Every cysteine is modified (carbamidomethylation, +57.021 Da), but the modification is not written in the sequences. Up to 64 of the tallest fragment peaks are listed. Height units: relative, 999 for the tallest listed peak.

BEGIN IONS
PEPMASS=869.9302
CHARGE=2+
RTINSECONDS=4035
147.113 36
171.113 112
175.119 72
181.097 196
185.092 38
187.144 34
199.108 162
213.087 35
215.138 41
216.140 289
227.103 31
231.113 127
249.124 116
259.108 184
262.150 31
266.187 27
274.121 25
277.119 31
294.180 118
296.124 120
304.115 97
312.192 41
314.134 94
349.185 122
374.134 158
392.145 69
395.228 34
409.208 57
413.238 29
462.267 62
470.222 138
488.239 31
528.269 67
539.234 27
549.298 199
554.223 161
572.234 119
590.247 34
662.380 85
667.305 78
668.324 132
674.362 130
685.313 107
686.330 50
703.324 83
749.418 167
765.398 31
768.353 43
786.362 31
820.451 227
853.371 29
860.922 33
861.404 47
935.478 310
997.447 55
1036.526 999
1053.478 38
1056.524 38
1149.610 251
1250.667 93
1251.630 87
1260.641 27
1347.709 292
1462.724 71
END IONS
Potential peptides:
  EFDPTITDASLSLSSR (0.99)
PTMs: none | Formula: C74H119N19O29 | Matched intensity: 76% | Bonds covered: 14 of 15 | Precursor neutral mass: 1737.846 Da
Fragment assignments: internal PT-CO (171.113), y1 (175.119), internal PT-H2O (181.097), internal DP-CO (185.092), internal TI-CO (187.144), internal PT (199.108), internal DP (213.087), internal TI (215.138), a2 (249.124), b2-H2O (259.108), y2 (262.150), b2 (277.119), internal PTI-H2O (294.180), internal DPT-H2O (296.124), internal PTI (312.192), internal DPT (314.134), y3 (349.185), b3-H2O (374.134), b3 (392.145), internal PTIT (413.238), y4 (462.267), internal PTITD (528.269), y5 (549.298), b5-H2O (572.234), b5 (590.247), y6 (662.380), y13^2+ (674.362), b6-H2O (685.313), b6 (703.324), y7 (749.418), b7-H2O (786.362), y8 (820.451), p-H2O^2+ (860.922), p-NH3^2+ (861.404), y9 (935.478), y10 (1036.526), y11 (1149.610), y12 (1250.667), y13 (1347.709), y14 (1462.724)

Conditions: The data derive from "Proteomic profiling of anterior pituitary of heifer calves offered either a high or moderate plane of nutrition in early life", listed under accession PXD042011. The biological source of the sample is Bos taurus. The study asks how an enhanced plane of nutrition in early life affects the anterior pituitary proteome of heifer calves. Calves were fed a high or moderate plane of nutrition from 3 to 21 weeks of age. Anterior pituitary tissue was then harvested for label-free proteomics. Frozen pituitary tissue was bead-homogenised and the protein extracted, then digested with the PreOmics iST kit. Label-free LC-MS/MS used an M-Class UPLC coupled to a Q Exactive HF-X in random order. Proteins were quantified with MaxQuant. Sample conditions: material: anterior pituitary; treatment: high plane of nutrition; time: 21 weeks of age. Cleaved with trypsin. MS2 fragmentation method: HCD.